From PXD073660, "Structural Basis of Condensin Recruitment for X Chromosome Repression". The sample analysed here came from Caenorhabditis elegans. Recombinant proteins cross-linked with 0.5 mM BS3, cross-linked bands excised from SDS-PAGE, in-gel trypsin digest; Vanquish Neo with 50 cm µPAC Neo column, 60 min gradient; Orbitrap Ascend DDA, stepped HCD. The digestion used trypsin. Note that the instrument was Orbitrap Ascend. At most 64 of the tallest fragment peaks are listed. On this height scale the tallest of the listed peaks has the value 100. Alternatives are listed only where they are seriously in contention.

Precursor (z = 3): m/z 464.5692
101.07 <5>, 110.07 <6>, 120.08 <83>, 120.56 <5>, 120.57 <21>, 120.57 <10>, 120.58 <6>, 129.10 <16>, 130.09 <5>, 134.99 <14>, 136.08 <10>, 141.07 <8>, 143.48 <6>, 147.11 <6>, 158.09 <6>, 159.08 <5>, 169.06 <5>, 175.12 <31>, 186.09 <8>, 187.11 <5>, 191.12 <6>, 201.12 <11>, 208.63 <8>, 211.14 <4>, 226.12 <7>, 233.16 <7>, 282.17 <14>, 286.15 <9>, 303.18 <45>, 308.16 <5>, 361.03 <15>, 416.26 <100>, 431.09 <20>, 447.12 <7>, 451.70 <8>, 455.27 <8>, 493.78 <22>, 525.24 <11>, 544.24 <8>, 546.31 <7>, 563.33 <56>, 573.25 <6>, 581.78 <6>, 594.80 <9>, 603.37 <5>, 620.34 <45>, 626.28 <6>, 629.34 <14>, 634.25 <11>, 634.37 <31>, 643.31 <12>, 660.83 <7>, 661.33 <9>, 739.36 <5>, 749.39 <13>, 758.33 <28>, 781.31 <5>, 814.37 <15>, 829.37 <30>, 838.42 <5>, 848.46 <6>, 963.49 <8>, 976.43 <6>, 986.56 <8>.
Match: ANS[+27.9949]KDVDAFLQR
Conf.: likely
Other candidates: ANSK[+27.9949]DVDAFLQR - unlikely
Positional isomers that this scan does not fully resolve.
Source protein: Condensin complex subunit dpy-26 (dpy-26, G5EGE9); Position in protein: 203-214; Taxon: Caenorhabditis elegans; Observed mass: 1390.686 Da
Peak labels (best match): 175.12 is y1, 303.18 is y2, 416.26 is y3, 208.63 is y3++, 563.33 is y4, 282.17 is y4++, 634.37 is y5, 749.39 is y6, 848.46 is y7, 963.49 is y8, 660.83 is y11++, 186.09 is b2, 544.24 is b5, 643.31 is b6, 758.33 is b7, 829.37 is b8, 976.43 is b9, 286.15 is y2-NH3, 594.80 is y10-H2O++, 169.06 is b2-NH3, 626.28 is b6-NH3, 158.09 is a2, 101.07 is immonium Q, 120.08 is immonium F, 661.33 is y11++ isotope